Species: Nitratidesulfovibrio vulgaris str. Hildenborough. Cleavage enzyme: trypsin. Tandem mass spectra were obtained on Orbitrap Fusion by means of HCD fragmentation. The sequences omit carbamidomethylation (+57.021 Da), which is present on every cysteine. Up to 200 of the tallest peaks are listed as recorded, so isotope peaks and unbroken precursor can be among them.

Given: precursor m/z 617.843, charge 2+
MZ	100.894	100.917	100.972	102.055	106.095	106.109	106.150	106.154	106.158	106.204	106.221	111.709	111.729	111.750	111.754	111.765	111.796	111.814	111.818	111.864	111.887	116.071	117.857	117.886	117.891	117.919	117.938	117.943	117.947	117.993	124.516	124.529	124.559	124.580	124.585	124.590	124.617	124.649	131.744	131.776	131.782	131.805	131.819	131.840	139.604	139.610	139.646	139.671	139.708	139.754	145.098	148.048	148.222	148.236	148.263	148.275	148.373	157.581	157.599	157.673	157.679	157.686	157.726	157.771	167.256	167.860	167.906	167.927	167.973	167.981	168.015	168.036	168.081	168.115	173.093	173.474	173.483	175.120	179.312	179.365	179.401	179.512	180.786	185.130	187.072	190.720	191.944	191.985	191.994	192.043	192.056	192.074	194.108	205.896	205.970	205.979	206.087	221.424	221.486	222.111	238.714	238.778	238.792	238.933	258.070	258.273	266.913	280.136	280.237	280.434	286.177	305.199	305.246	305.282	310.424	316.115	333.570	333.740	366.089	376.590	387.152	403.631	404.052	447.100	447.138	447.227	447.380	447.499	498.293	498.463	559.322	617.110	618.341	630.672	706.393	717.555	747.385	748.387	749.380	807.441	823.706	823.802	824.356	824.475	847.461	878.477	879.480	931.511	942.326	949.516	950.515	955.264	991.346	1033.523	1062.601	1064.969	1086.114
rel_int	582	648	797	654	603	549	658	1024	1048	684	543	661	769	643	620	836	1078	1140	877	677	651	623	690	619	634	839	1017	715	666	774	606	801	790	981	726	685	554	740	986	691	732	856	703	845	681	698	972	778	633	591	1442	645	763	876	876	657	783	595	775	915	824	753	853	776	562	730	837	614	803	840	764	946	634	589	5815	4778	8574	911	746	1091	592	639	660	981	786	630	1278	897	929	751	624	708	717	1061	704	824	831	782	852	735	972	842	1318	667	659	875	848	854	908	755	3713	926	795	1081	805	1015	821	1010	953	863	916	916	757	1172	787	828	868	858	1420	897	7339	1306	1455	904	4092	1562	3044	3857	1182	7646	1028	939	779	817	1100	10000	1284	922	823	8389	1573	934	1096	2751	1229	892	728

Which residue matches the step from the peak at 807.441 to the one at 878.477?
Gap 71.036: alanine (A), residue mass 71.037.

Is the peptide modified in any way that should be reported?
Negative.

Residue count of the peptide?
The peptide has 12 residues.

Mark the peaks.
y1 +R: 175.120
y5: 559.322
y6 +F: 706.393
y7 +T: 807.441
y8 +A: 878.477
y9 +A: 949.516
y10 +L: 1062.601
b2 +TA: 173.093
b3 +L: 286.177
y9-H2O: 931.511
a2: 145.098
internal-TFPT: 447.227
y8+i: 879.480
y9+i: 950.515

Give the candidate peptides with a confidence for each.
TALAATFPTVSR, 0.99

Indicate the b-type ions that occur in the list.
b2 and b3.

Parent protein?
histidine kinase (DVU_0119, Q72FU4), residues 122 to 133.

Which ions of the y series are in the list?
y1, y5, y6, y7, y8, y9 and y10.

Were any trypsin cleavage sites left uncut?
No missed cleavages.